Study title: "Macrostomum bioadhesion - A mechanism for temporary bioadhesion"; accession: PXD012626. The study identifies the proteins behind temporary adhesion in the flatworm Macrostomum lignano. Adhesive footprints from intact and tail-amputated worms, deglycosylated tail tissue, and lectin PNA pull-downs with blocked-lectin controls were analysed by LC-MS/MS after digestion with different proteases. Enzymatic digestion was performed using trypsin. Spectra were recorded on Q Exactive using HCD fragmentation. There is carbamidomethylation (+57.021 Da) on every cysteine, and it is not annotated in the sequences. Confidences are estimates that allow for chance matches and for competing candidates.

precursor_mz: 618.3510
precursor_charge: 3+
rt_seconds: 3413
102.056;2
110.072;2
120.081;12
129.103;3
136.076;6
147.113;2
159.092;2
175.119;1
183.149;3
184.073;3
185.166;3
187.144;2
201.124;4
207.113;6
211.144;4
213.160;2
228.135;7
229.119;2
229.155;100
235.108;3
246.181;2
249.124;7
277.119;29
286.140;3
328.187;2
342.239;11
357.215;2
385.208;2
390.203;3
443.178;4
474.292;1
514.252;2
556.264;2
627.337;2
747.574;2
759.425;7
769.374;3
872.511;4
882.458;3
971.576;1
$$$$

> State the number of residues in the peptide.
The peptide is 17 residues long.

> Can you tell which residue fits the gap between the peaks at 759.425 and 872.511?
A difference of 113.086 is observed; it matches leucine or isoleucine (L/I), residue mass 113.084.

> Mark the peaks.
147.11: y1 +K, 246.18: y2 +V, 474.29: y4 +VE, 759.43: y7 +GDI, 872.51: y8 +I, 971.58: y9 +V, 228.14: b2 +LN, 769.37: b7, 882.46: b8 +L, 129.10: y1-H2O, 229.16: y2-NH3, 357.22: y3-H2O, 185.17: LV-CO internal, 201.12: DI-CO internal, 213.16: LV internal, 229.12: DI internal, 286.14: IGD internal, 328.19: DIV internal, 385.21: VIGD internal, 443.18: PSEE internal, 556.26: PSEEL internal, 102.06: E immonium

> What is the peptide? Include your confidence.
LNVPSEELVIGDIVEVK
Chance of being right: 0.99

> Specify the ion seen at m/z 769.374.
The peak at m/z 769.374 belongs to b7, i.e. the first 7 residues (LNVPSEE), charge 1+.

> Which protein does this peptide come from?
Cation_ATPase_N domain-containing protein (A0A1I8IUH4), residues 135 to 151 (not unique: other genes encoding it, 3).

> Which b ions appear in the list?
b2, b7 and b8.